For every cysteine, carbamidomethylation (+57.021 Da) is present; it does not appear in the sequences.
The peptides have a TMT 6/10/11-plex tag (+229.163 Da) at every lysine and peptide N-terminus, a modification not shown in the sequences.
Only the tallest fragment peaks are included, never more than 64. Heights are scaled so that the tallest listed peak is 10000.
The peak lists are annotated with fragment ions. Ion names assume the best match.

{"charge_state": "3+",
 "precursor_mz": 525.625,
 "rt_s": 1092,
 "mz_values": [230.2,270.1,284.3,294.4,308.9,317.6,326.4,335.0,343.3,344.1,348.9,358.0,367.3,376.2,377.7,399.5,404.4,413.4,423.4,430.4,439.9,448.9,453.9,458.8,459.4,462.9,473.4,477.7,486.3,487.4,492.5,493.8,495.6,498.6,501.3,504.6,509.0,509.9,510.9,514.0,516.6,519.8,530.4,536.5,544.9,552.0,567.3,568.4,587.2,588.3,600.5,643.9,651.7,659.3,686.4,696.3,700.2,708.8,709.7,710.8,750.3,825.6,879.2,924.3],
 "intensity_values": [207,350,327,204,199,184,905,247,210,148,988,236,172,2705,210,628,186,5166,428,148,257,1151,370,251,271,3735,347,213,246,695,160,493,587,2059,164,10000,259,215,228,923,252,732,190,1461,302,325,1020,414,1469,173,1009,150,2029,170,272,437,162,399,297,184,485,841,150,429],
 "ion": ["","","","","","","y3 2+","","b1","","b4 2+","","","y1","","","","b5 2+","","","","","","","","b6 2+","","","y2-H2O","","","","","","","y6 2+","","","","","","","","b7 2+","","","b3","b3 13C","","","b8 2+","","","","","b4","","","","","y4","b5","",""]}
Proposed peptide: LSHEEVM[Oxidation]QK (firm)
Calculated mass: 1573.8540 Da; Intensity explained: 59%; Protein match: Required for meiotic nuclear division protein 1 homolog (RMND1, Q9NWS8); Residues: 344-352; Residues the ladder does not order: S2-H3

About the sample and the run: The material is from Homo sapiens. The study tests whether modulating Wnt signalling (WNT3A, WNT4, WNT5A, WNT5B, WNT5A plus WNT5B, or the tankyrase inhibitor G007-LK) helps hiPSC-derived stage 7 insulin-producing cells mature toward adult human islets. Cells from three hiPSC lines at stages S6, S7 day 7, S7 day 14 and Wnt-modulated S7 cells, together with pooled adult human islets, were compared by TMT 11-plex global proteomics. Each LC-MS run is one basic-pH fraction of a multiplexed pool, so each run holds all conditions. Experimental condition: run type: fraction series; material: hiPSC-derived pancreatic endocrine cells and adult pancreatic islets (mixed in TMT pool); extract: basic pH reversed-phase peptide fraction. Proteolysis: trypsin. Instrument = Orbitrap Fusion; fragmentation = CID. The fragment scans are low resolution (about ±0.5 m/z).